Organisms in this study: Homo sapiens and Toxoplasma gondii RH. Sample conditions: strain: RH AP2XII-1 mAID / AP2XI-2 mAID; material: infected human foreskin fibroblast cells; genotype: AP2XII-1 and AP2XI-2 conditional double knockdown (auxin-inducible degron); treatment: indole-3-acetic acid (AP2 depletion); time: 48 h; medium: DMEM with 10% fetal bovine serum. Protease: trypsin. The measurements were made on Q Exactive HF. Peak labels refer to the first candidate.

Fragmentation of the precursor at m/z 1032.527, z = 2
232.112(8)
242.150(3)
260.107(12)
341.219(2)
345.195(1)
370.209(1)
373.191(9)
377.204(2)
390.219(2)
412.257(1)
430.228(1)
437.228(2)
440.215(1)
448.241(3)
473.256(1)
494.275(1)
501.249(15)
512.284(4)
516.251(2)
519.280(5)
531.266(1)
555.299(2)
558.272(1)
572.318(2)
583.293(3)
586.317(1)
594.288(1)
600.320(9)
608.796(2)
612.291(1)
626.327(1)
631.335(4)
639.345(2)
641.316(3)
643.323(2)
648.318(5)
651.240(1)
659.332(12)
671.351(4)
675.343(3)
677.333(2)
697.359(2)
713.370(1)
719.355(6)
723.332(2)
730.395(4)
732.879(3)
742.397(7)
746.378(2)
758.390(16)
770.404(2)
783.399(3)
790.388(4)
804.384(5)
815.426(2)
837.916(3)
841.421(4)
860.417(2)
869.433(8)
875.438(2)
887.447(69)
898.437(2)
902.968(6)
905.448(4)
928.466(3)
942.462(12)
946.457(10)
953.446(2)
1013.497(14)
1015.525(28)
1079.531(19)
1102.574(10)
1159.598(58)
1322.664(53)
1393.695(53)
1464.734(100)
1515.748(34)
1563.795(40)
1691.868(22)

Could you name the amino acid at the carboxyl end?
Lysine, symbol K.

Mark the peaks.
{"1464.734": "y15", "887.447": "y9", "1159.598": "y12", "1393.695": "y14", "1322.664": "y13", "1563.795": "y16", "1015.525": "y10", "1691.868": "y17", "501.249": "b4", "260.107": "b2", "1102.574": "y11", "373.191": "b3", "600.320": "b5", "232.112": "a2", "869.433": "y9-H2O", "742.397": "b7", "902.968": "y18++", "719.355": "y7", "648.318": "y6", "519.280": "y5", "790.388": "y8", "905.448": "b8", "671.351": "b6", "837.916": "y17-NH3++", "583.293": "b5-NH3", "732.879": "y15++", "448.241": "y4", "242.150": "internal-IQ", "377.204": "y3", "341.219": "internal-VIQ", "697.359": "y14++", "440.215": "internal-PAAEA", "473.256": "a4", "370.209": "internal-QVAA", "345.195": "a3", "430.228": "y4-H2O", "412.257": "internal-IQVA"}

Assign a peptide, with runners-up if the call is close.
#1 C(cam)VIQVAAYGSKPAAEAATEK | firm, 99%

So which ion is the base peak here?
The peak at m/z 1464.734 belongs to y15, i.e. the last 15 residues (AAYGSKPAAEAATEK), charge 1+.

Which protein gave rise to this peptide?
SRS domain-containing protein (TGRH88_038660, A0A7J6K0Q8, Toxoplasma gondii), residues 173 to 192; it is shared, with other genes numbering 1.

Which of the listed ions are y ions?
y3, y4, y5, y6, y7, y8, y9, y10, y11, y12, y13, y14, y15, y16, y17 and y18.

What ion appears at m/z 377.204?
That peak, m/z 377.204, is y3: the last 3 residues (TEK), charge 1+.